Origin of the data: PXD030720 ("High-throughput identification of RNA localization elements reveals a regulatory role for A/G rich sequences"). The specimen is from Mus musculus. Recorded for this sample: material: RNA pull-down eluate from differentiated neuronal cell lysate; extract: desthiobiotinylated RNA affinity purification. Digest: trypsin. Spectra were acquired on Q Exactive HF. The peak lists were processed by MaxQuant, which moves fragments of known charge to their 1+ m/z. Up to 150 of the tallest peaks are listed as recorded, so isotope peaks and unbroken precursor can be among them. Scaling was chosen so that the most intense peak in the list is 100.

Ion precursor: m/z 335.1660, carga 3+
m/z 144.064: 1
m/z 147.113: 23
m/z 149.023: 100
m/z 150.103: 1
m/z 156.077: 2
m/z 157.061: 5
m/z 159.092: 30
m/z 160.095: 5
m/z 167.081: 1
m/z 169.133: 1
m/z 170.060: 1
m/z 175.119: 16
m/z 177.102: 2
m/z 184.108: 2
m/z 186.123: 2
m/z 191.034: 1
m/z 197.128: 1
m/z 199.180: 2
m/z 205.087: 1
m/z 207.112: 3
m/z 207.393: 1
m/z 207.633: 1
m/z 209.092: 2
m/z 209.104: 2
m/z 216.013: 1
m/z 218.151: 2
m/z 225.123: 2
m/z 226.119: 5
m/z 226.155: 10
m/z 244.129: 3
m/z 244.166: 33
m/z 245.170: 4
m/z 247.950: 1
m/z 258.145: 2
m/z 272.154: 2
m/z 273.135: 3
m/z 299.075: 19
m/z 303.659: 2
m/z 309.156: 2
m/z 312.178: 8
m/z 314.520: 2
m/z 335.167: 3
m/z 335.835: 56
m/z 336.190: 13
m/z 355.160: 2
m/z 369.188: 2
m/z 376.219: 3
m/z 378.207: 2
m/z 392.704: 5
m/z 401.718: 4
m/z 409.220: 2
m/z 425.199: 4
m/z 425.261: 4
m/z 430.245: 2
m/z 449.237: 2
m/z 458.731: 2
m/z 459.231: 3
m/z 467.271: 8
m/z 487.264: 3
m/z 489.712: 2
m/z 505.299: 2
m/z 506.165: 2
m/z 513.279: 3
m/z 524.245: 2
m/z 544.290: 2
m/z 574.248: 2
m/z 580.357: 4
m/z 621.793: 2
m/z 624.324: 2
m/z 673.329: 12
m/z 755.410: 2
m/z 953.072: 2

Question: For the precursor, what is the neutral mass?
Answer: 1002.476 Da; that is (m/z − 1.00728) times 3.

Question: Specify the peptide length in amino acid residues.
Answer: 8 residues.

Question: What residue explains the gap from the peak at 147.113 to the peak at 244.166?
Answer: Taking the difference yields 97.053, in agreement with proline (P), residue mass 97.053.

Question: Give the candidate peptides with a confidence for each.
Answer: SDKENWPK
How sure: 0.99
Competing matches: none

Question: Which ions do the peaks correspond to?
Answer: 147.113 = y1, 159.092 = Imm-W, 160.095 = Imm-W isotope, 207.112 = y3-NH3++, 226.155 = y2-H2O, 244.166 = y2, 245.170 = y2 isotope, 335.167 = p+++, 392.704 = y6-NH3++, 430.245 = y3, 458.731 = y7++, 544.290 = y4, 574.248 = b5, 673.329 = y5

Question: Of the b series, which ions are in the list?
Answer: b5.